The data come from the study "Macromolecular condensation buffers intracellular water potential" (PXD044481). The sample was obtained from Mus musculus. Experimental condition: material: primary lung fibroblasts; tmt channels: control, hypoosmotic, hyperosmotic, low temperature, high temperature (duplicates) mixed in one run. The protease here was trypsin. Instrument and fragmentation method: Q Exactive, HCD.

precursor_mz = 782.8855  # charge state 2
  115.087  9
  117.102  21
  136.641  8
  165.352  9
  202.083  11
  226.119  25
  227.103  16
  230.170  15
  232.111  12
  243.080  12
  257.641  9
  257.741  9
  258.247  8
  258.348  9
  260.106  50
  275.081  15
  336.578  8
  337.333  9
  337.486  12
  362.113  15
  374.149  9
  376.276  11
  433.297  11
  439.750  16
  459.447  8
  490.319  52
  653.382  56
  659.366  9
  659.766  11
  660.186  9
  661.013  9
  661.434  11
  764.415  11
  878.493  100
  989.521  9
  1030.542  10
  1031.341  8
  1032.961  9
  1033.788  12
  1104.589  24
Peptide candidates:
#1 VC[Carbamidomethyl]NSPEPQYGGK[TMT6plex], firm
Elemental formula: C64[13C]4H106N17[15N]O22S | Precursor error: +0.6 ppm | Share of listed intensity explained: 68% | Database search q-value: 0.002 | Protein's organism: Mus musculus | Precursor neutral mass: 1563.756 Da
Interpreted peaks: y1 = 376.276, y2 = 433.297, y3 = 490.319, y4 = 653.382, y6 = 878.493, y6^2 = 439.750, y8 = 1104.589, b2 = 260.106, b3 = 374.149, y5-17 = 764.415, y7-18 = 989.521, a2 = 232.111, NS internal = 202.083, PQ internal = 226.119, PE internal = 227.103, C[Carbamidomethyl]N internal = 275.081, C[Carbamidomethyl]NS internal = 362.113, tag ion = 230.170